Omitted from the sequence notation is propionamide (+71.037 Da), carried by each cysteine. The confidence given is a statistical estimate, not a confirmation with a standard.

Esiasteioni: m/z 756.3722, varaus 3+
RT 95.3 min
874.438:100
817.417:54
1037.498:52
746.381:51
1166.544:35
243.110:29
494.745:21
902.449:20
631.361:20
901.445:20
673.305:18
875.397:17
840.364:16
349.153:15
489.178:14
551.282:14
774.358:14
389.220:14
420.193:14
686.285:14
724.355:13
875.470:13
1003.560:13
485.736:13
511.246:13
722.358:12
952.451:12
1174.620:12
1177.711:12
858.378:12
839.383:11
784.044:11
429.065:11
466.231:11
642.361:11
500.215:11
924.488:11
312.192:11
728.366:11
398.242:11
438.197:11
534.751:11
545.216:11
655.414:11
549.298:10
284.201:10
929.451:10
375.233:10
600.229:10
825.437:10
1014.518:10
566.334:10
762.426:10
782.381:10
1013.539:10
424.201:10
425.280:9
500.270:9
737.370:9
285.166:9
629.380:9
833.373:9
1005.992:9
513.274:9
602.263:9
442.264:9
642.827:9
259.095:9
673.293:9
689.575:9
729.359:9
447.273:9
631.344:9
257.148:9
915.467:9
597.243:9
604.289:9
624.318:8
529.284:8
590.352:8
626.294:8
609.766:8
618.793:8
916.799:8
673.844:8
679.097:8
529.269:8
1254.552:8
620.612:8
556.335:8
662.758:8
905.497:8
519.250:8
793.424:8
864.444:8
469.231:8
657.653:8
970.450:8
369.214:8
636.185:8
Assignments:
375.23: y3 +VTR
631.34: y6 +ANA
746.38: y7 +D
817.42: y8 +A
874.44: y9 +G
1037.50: y10 +Y
519.25: y10^2
1166.54: y11 +E
243.11: b2 +NQ
489.18: b4 +MD
602.26: b5 +I
673.29: b6 +A
774.36: b7 +T
875.40: b8 +T
728.37: y7-H2O
729.36: y7-NH3
858.38: b8-NH3
970.45: b9-H2O
Rank 1: NQMDIATTLLEYGADANAVTR
Posterior probability: 0.99
Modifications: none
Elemental formula: C95H155N27O35S
Calculated monoisotopic mass: 2266.0900 Da
Explained intensity: 34%
From protein: Ankyrin-3 (ANK3, Q12955)
Position in protein: 642-662
Organism: Homo sapiens

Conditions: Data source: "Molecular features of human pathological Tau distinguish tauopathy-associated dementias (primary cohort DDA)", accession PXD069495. Sample species: Homo sapiens. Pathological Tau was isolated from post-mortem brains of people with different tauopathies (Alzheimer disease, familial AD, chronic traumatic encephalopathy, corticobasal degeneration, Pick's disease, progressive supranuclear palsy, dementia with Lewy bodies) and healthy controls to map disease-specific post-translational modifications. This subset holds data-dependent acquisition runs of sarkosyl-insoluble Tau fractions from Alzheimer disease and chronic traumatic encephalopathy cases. Recorded for this sample: material: cerebral cortex; clinical group: Alzheimer disease; extract: sarkosyl-insoluble fraction. Digestion enzyme: trypsin. Acquisition was done on timsTOF Pro.